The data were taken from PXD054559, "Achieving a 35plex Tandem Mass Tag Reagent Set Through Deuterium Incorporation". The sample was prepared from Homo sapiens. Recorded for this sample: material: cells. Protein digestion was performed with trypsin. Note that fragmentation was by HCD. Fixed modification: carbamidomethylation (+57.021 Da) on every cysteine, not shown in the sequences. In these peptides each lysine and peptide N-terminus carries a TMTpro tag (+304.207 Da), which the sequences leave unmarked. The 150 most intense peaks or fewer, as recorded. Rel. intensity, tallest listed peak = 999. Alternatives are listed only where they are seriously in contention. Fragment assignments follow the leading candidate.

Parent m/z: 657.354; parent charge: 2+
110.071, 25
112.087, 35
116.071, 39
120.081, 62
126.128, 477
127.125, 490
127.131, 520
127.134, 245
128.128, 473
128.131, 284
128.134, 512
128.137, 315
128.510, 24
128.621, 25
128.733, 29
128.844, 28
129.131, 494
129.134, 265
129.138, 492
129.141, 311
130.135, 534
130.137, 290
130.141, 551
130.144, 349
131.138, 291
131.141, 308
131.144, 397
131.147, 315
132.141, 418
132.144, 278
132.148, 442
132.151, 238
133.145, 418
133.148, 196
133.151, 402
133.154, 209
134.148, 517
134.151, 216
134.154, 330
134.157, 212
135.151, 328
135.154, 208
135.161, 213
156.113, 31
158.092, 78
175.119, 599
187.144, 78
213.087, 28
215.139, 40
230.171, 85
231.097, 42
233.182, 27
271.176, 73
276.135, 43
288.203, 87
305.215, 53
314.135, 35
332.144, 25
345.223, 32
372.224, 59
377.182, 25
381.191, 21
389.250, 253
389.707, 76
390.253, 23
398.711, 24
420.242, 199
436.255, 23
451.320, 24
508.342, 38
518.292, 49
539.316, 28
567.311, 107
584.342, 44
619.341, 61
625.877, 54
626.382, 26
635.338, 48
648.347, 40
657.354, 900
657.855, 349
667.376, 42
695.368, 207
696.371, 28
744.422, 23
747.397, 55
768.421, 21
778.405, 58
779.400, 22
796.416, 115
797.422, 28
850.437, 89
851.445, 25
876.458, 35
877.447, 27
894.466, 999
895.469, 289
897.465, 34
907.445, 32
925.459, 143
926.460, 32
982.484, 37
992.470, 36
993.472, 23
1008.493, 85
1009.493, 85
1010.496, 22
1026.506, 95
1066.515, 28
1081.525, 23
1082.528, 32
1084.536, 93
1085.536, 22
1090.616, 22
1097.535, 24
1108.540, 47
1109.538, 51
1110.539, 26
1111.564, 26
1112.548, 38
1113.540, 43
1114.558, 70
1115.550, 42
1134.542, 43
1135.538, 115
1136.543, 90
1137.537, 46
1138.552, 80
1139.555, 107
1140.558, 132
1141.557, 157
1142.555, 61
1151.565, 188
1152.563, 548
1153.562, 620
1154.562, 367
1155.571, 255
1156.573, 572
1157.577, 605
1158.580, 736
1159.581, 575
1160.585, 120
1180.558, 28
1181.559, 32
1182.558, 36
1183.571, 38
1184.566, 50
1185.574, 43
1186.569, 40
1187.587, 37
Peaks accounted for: y1 +R = 175.119, y2 +I = 288.203, y3 +T = 389.250, y4 +E = 518.292, y5 +T = 619.341, y6 +Q = 747.397, y7 +F = 894.466, b1 +D = 420.242, b2 +F = 567.311, b3 +Q = 695.368, b4 +T = 796.416, b5 +E = 925.459, b6 +T = 1026.506, y1-NH3 = 158.092, y2-NH3 = 271.176, y3-NH3 = 372.224, y7-H2O = 876.458, y7-NH3 = 877.447, b4-H2O = 778.405, b5-H2O = 907.445, b6-H2O = 1008.493, a2 = 539.316, a3 = 667.376, a4 = 768.421, a5 = 897.465, parent-H2O²⁺ = 648.347, parent²⁺ = 657.354, internal-TET-H2O = 314.135, internal-TET = 332.144, internal-FQT = 377.182, R-NH3 immonium = 112.087, F immonium = 120.081, whole tag = 305.215, tag reporter = 126.128, tag reporter = 127.125, tag reporter = 127.131, tag reporter = 127.134, tag reporter = 128.128, tag reporter = 128.131, tag reporter = 128.134, tag reporter = 128.137, tag reporter = 129.131, tag reporter = 129.134, tag reporter = 129.138, tag reporter = 129.141, tag reporter = 130.135, tag reporter = 130.137, tag reporter = 130.141, tag reporter = 130.144, tag reporter = 131.138, tag reporter = 131.141, tag reporter = 131.144, tag reporter = 131.147, tag reporter = 132.141, tag reporter = 132.144, tag reporter = 132.148, tag reporter = 132.151, tag reporter = 133.145, tag reporter = 133.148, tag reporter = 133.151, tag reporter = 133.154, tag reporter = 134.148, tag reporter = 134.151, tag reporter = 134.154, tag reporter = 134.157, tag reporter = 135.151, tag reporter = 135.154, tag reporter = 135.161, y3 M+1 = 390.253, parent²⁺ M+1 = 657.855, b3 M+1 = 696.371, b4 M+1 = 797.422, y7 M+1 = 895.469, b5 M+1 = 926.460, b6-H2O M+1 = 1009.493, b6-H2O M+2 = 1010.496
Sequences that fit:
1) DFQTETIR (prob. 99%)
Molecular formula: C51[13C]7H93N13[15N]2O19
Share of listed intensity explained: 71%
From protein: UBX domain-containing protein 7 (UBXN7, O94888)
Taxon: Homo sapiens
Order not shown by the fragments: none